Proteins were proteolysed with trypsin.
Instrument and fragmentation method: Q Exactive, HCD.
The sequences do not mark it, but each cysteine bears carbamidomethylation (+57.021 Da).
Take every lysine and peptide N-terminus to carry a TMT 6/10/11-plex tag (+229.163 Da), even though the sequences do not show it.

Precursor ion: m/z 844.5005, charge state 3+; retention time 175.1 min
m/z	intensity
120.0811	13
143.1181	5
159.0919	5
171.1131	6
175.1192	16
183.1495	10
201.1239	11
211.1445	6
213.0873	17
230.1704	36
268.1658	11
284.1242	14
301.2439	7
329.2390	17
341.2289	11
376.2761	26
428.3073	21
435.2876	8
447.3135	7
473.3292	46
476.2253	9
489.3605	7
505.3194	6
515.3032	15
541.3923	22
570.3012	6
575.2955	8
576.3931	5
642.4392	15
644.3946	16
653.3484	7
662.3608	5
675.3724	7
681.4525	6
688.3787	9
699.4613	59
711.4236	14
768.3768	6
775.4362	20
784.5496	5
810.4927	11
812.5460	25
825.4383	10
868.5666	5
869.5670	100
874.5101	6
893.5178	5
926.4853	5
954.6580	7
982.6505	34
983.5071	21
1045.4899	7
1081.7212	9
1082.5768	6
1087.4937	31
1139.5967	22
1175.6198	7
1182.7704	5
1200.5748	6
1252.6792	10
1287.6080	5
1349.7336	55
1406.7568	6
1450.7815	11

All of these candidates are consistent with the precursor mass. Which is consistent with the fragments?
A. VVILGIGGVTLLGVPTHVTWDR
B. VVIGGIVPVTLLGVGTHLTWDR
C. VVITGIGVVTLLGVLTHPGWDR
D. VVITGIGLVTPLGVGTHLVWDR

Answer: D (VVITGIGLVTPLGVGTHLVWDR). Looking at matched b and y ions, we get 5 for A, 5 for B, 9 for C and 25 for D.

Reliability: 99%
Ions assigned: b7 at 869.57; b5 at 699.46; y12 at 1349.73; tag ion at 230.17; b8 at 982.65; b6 at 812.55; b3 at 541.39; y10 at 1139.60; b2 at 428.31; y8 at 983.51; y14^2 at 775.44; b1 at 329.24; y1 at 175.12; b4 at 642.44; int(PLG) at 268.17; y13 at 1450.78; int(VT) at 201.12; y11 at 1252.68; int(PL-CO) at 183.15; y6 at 825.44; b9 at 1081.72; y5 at 688.38; y3 at 476.23; y4 at 575.30; a1 at 301.24; y12^2 at 675.37; a8 at 954.66; b5-H2O at 681.45; int(GI) at 171.11; y9 at 1082.58; int(PL) at 211.14; y10^2 at 570.30; int(GI-CO) at 143.12; y7 at 926.49; a6 at 784.55; b10 at 1182.77; imm W at 159.09